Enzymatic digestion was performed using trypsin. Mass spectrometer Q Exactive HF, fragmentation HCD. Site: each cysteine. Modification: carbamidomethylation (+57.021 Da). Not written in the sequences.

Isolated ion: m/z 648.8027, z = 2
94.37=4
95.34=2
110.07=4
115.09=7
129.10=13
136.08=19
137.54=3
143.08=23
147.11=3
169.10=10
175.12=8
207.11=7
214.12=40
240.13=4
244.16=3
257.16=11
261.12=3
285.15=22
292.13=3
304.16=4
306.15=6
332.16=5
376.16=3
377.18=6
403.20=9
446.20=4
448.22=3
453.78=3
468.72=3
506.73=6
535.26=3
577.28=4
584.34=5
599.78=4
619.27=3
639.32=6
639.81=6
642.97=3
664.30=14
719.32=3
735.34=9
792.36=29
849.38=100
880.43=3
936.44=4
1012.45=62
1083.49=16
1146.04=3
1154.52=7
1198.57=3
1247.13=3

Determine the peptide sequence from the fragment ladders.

The precursor sits at m/z 648.8027 with charge 2+, so the neutral mass is 1295.591 Da.

In the y series, reading runs from the C-terminus and begins at water plus a proton (19.018):
y1 175.12: +156.10 = R
y2 304.16: +129.04 = E
y4 577.28: +273.12 = a mass that would fit C(+57.02) + L/I, or S + W
y5 664.30: +87.02 = S
y6 735.34: +71.04 = A
y7 792.36: +57.02 = G
y8 849.38: +57.02 = G
y9 1012.45: +163.07 = Y
y10 1083.49: +71.04 = A
y11 1154.52: +71.03 = A
From the last y ion to the whole peptide (MH+): 142.08 = tentatively A + A

b series, reading in from the N-terminus, initial value a proton (1.007):
b2 143.08: +142.07 = tentatively A + A
b3 214.12: +71.04 = A
b4 285.15: +71.03 = A
b5 448.22: +163.07 = Y

Partial sequence: {142.07}AAYGGAS{273.12}ER.

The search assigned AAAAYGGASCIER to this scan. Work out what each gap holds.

142.07: AA, 142.074 by calculation
273.12: C(+57.02)I, 273.115 by calculation
The whole peptide comes to 1295.593 Da, against 1295.591 measured.

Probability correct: 99%
Ion assignments:
mz,ion
115.09,a2+
136.08,Imm-Y
143.08,b2+
175.12,y1+
214.12,b3+
257.16,a4+
285.15,b4+
304.16,y2+
306.15,int(AAY)
377.18,int(AAAY)
448.22,b5+
506.73,y9++
577.28,y4+
639.81,p-H2O++
664.30,y5+
735.34,y6+
792.36,y7+
849.38,y8+
1012.45,y9+
1083.49,y10+
1154.52,y11+